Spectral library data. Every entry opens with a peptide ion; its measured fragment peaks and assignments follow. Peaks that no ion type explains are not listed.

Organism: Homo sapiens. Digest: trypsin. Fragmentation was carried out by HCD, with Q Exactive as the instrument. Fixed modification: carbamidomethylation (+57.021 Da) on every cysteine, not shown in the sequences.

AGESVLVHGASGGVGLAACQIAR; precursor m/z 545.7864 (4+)
1278.64:26 b15
1122.55:34 b13
959.51:13 y9
902.49:8 y8
789.40:84 y7
718.36:100 y6
647.33:82 y5
639.82:11 b15^2
561.78:8 b13^2
487.30:37 y4
359.24:21 y3
324.17:14 y5^2
289.10:10 CQ internal
258.11:8 b3
246.16:19 y2
232.07:8 AC internal
187.07:19 GE internal
175.12:32 y1
159.08:9 AS internal
141.07:10 AS-H2O internal
133.04:12 immonium C(cam)
129.07:12 b2
102.06:13 immonium E
101.07:11 a2
Chance of being right: 99%

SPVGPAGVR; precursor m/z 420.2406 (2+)
655.39:45 y7
556.32:100 y6
539.29:5 y6-NH3
499.30:29 y5
402.25:3 y4
376.72:11 y8^2
341.18:5 b4
331.21:3 y3
284.16:5 b3
266.15:8 b3-H2O
254.15:3 PVG internal
250.15:7 y5^2
197.13:6 PV internal
185.09:27 b2
175.12:18 y1
169.13:15 PV-CO internal
169.10:5 PA internal
157.10:30 a2
141.10:4 PA-CO internal
112.09:3 immonium R-NH3
Chance of being right: 99%

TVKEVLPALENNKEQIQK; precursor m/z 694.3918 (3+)
1411.75:37 y12
1243.66:8 y10
1130.58:19 y9
1001.53:18 y8
941.02:32 y16^2
887.49:9 y7
876.97:28 y15^2
867.97:11 y15-H2O^2
838.50:13 b8
812.45:17 y14^2
773.45:8 y6
762.92:28 y13^2
706.38:89 y12^2
697.86:14 y12-NH3^2
670.41:18 b6
645.35:11 y5
627.68:41 y16^3
622.34:17 y10^2
557.33:11 b5
516.31:10 y4
470.30:24 KEVL internal
458.26:16 b4
411.22:7 PALE internal
388.25:7 y3
282.18:7 LPA internal
275.17:12 y2
258.14:23 y2-NH3
257.16:8 y2-H2O
229.12:11 EV internal
201.12:20 b2
173.13:70 a2
169.10:7 PA internal
147.11:17 y1
130.09:10 y1-NH3
129.10:100 y1-H2O
101.07:10 immonium Q
Chance of being right: 99%